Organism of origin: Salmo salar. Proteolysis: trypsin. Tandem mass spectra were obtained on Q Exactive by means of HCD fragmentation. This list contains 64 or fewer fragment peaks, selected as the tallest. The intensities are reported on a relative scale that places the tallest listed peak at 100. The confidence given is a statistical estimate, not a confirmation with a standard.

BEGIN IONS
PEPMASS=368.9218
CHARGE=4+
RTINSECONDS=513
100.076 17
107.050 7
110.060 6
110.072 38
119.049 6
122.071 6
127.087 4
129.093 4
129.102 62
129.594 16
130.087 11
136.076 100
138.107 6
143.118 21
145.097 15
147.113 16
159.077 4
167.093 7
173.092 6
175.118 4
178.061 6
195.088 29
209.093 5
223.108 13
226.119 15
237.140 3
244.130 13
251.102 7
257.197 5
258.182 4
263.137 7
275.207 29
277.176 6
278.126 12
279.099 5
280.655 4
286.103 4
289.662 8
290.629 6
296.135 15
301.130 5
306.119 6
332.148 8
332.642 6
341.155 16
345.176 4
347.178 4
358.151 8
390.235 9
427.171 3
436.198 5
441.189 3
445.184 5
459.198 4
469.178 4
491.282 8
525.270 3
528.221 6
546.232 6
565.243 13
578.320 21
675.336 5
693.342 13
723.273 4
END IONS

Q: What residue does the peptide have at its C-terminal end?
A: Lysine, symbol K.

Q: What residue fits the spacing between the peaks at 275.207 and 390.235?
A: Observed 115.028, residue mass 115.027, matched to aspartate (D).

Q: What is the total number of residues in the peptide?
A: Residues: 13.

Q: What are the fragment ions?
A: 147.113 is y1 +K; 275.207 is y2 +K; 138.107 is y2(2+); 390.235 is y3 +D; 491.282 is y4 +T; 578.320 is y5 +S; 289.662 is y5(2+); 693.342 is y6 +D; 347.178 is y6(2+); 173.092 is b2 +AT; 129.102 is y1-H2O; 130.087 is y1-NH3; 257.197 is y2-H2O; 258.182 is y2-NH3; 129.594 is y2-NH3(2+); 237.140 is y4-H2O(2+); 280.655 is y5-H2O(2+); 675.336 is y6-H2O; 145.097 is a2; 159.077 is internal TG; 167.093 is internal GH-CO; 195.088 is internal GH; 223.108 is internal YS-CO; 244.130 is internal DK; 251.102 is internal YS; 278.126 is internal TGH-H2O; 279.099 is internal YD; 296.135 is internal TGH; 301.130 is internal HY; 345.176 is internal TDK; 358.151 is internal GHY; 445.184 is internal GHYS; 459.198 is internal TGHY; 110.072 is H immonium; 136.076 is Y immonium

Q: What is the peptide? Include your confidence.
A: ATGHYSYDSTDKK
ID confidence: 99%